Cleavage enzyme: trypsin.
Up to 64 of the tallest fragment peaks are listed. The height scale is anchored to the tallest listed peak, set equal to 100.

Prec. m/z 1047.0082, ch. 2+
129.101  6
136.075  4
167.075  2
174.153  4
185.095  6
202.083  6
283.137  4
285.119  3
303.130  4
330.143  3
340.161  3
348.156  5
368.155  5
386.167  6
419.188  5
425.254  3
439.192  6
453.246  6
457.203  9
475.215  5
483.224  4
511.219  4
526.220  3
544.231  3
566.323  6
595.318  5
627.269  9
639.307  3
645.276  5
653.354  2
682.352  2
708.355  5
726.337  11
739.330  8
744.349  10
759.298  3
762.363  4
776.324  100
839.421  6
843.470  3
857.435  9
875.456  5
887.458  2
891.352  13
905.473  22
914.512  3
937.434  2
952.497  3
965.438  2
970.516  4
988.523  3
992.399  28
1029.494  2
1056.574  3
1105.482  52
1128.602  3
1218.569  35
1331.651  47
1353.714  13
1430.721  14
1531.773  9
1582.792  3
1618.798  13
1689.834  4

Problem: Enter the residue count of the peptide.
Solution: Peptide length = 19 residues.

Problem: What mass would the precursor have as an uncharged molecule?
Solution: 2092.002 Da; that is (m/z − 1.00728) times 2.

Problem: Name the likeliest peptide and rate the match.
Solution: SNTTASTVLIITDPMERDE (firm)

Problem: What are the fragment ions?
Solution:
202.083,b2
285.119,b3-H2O
303.130,b3
386.167,b4-H2O
419.188,y3
457.203,b5-H2O
475.215,b5
544.231,b6-H2O
744.349,b8-H2O
759.298,y6-NH3
762.363,b8
776.324,y6
857.435,b9-H2O
891.352,y7
970.516,b10-H2O
988.523,b10
992.399,y8
1105.482,y9
1218.569,y10
1331.651,y11
1430.721,y12
1531.773,y13
1618.798,y14
1689.834,y15